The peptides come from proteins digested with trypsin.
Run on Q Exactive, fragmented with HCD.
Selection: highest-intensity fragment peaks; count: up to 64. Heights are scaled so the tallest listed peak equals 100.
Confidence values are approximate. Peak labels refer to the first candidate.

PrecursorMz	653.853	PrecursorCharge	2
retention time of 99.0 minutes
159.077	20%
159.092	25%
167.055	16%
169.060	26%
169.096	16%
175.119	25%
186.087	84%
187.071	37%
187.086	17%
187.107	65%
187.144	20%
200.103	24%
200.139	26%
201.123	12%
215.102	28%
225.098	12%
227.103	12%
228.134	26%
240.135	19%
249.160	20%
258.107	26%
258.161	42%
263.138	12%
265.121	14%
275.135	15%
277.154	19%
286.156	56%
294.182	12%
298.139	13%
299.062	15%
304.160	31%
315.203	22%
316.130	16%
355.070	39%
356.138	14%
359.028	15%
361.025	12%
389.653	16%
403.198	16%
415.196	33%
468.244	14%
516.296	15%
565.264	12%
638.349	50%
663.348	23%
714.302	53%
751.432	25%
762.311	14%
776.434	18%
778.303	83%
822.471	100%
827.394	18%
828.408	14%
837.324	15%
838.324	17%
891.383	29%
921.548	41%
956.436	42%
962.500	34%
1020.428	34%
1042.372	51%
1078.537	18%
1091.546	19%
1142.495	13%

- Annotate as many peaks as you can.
  m/z 294.18: y2 +FK
m/z 468.24: y4 +SS
m/z 638.35: y6 +GI
m/z 751.43: y7 +I
m/z 822.47: y8 +A
m/z 921.55: y9 +V
m/z 187.07: b2 +GE
m/z 258.11: b3 +A
m/z 277.15: y2-NH3
m/z 516.30: y10-H2O++
m/z 169.06: b2-H2O
m/z 159.08: a2

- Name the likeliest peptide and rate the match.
  #1 GEAQVAIGISSFK (99%)